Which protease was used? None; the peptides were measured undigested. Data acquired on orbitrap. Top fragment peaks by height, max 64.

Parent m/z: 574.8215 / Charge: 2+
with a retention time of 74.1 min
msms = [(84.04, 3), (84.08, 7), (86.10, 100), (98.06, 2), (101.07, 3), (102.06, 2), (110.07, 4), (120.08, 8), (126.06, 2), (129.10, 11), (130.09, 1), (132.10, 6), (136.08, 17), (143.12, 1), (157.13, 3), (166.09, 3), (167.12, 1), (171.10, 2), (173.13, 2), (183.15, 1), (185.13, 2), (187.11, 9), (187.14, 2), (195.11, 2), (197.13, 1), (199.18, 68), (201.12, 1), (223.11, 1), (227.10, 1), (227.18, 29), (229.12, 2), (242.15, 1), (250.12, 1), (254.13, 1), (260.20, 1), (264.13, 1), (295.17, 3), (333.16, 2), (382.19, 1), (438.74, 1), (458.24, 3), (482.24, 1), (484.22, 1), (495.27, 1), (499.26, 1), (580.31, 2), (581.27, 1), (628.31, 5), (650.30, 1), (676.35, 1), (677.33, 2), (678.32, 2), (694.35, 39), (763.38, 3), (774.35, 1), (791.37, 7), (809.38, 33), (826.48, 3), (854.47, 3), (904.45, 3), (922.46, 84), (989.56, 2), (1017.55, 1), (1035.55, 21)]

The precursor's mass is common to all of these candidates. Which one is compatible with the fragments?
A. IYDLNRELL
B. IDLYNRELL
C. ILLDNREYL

C - ILLDNREYL.

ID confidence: confident
Assigned peaks: immonium L/I at 86.10, y7 at 922.46, a2 at 199.18, y5 at 694.35, y6 at 809.38, b2 at 227.18, y8 at 1035.55, immonium Y at 136.08, y6-H2O at 791.37, y1 at 132.10, b7 at 854.47, y7-H2O at 904.45, immonium E-H2O at 84.04, y2 at 295.17, a7 at 826.48, y5-NH3 at 677.33, y4 at 580.31, immonium E at 102.06, internal LD at 229.12, internal LD-CO at 201.12, internal LDNR at 499.26